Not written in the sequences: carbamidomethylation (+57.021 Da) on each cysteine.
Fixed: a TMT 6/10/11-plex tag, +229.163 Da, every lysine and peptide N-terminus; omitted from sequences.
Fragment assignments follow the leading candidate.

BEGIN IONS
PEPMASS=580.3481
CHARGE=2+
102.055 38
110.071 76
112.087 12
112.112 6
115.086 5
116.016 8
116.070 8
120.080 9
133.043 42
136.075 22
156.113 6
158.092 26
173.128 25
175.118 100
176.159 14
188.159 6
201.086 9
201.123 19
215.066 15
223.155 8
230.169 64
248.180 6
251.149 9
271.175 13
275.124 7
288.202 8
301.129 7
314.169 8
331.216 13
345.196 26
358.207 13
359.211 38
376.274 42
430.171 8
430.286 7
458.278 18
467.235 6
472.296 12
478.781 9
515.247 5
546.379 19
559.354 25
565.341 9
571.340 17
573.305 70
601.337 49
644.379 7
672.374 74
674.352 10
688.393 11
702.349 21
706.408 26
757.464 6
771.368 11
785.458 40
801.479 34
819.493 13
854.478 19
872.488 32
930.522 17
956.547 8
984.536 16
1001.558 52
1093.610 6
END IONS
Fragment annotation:
175.118 y1
288.202 y2
559.354 y5
688.393 y6
472.296 b2
601.337 b3
785.458 b5
872.488 b6
158.092 y1-NH3
271.175 y2-NH3
358.207 y3-NH3
854.478 b6-H2O
757.464 a5
571.340 precursor-H2O^2
314.169 internal-ELA
102.055 immonium E
112.087 immonium R-NH3
230.169 intact tag
Best match: LEELASIR 60%; or ELELASIR 30%
Two adjacent residues could be the other way round.

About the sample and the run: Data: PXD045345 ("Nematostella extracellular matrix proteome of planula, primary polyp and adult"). Sample source (organism): Nematostella vectensis. Sample conditions: material: decellularized mesoglea (extracellular matrix). Enzyme used for proteolysis: trypsin. Mass spectrometer used: Q Exactive.